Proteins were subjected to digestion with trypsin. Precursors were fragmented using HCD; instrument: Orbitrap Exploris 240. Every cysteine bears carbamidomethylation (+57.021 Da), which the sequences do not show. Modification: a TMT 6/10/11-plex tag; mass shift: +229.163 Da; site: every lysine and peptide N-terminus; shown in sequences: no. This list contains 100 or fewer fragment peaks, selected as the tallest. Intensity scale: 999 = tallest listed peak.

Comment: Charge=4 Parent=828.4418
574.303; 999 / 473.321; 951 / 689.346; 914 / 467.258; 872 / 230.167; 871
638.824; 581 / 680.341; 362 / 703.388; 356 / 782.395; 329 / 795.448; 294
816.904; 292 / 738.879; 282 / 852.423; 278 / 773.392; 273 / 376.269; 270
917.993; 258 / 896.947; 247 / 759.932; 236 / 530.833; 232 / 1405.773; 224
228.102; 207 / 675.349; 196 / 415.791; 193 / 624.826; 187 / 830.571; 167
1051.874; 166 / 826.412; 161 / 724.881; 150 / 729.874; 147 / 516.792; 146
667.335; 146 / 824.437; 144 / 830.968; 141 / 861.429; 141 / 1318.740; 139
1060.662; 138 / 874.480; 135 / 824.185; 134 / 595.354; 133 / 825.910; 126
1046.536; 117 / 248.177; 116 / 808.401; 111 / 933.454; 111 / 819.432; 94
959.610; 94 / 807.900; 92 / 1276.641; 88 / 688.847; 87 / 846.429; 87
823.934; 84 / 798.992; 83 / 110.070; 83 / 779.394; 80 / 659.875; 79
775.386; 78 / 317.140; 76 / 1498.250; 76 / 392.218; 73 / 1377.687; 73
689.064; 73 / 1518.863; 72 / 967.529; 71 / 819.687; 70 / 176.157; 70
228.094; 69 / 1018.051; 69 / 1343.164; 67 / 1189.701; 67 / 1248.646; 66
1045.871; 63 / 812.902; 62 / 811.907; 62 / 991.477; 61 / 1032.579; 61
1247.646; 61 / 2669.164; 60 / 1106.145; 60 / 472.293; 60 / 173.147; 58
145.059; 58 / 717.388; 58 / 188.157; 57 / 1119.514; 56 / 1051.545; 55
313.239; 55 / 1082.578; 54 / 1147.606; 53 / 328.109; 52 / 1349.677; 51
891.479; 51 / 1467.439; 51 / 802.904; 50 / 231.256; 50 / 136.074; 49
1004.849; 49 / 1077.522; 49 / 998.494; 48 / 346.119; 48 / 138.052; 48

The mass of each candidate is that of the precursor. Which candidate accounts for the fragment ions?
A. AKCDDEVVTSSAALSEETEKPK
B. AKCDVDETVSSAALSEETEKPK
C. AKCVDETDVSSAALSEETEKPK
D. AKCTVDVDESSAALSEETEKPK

Option B: AKCDVDETVSSAALSEETEKPK.

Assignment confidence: 99%
Identified fragments: 230.167 [tag ion], 317.140 [SSAA internal], 328.109 [DET-H2O internal], 346.119 [DET internal], 376.269 [y1], 415.791 [y3 2+], 467.258 [b4 2+], 473.321 [y2], 516.792 [b5 2+], 530.833 [y5 2+], 574.303 [b6 2+], 595.354 [y6 2+], 638.824 [b7 2+], 659.875 [y7 2+], 680.341 [b8-H2O 2+], 689.346 [b8 2+], 703.388 [y8 2+], 717.388 [ETEK internal], 729.874 [b9-H2O 2+], 738.879 [b9 2+], 759.932 [y9 2+], 773.392 [b10-H2O 2+], 782.395 [b10 2+], 795.448 [y10 2+], 816.904 [b11-H2O 2+], 823.934 [parent-H2O 4+], 824.185 [parent-NH3 4+], 824.437 [parent-NH3 4+ iso1], 825.910 [b11 2+], 826.412 [b11 2+ iso1], 830.571 [y3], 830.968 [y11 2+], 852.423 [b12-H2O 2+], 861.429 [b12 2+], 874.480 [y12 2+], 896.947 [b13 2+], 917.993 [y13 2+], 959.610 [y4], 967.529 [y14 2+], 1018.051 [y15 2+], 1032.579 [b5], 1060.662 [y5], 1082.578 [y16 2+], 1147.606 [b6], 1189.701 [y6], 1248.646 [a7], 1276.641 [b7], 1318.740 [y7], 1377.687 [b8], 1405.773 [y8], 1518.863 [y9]